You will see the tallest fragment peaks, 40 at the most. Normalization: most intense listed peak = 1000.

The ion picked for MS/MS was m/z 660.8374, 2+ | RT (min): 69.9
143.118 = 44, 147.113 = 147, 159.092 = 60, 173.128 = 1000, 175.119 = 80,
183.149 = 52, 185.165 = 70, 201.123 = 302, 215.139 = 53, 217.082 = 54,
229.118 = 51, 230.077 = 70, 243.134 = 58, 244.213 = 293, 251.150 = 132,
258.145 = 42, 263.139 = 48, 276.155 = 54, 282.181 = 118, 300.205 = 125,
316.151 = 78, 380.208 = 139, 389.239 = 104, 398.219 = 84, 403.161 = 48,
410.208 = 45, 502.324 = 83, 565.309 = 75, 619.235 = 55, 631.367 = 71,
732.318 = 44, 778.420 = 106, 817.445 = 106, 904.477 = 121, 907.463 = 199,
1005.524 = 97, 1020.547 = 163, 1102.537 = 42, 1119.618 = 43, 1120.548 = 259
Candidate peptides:
1) SLDTSWEILEK (confident)
Mods: none
Elemental formula: C59H93N13O21
Monoisotopic mass: 1319.6609 Da
Error: -0.5 ppm
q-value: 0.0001
Residues whose order the peaks leave open: S1-L2
Peaks accounted for:
147.113: y1+
159.092: Imm-W
173.128: a2+
201.123: b2+
215.139: int EI-CO
217.082: int DT
229.118: int LD
243.134: int EI
258.145: y2-H2O+
276.155: y2+
316.151: b3+
389.239: y3+
403.161: int SWE
502.324: y4+
631.367: y5+
817.445: y6+
904.477: y7+
1005.524: y8+
1102.537: y9-H2O+
1120.548: y9+

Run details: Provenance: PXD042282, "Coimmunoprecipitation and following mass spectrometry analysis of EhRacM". Organism(s): Entamoeba histolytica HM-1:IMSS. Sample details: strain: HM-1:IMSS; material: trophozoites; genotype: empty vector (pEhEx-HA mock); treatment: DSP crosslinking; medium: BIS medium; extract: anti-HA co-immunoprecipitation eluate. Digest: trypsin. Instrument used: Orbitrap Fusion Lumos.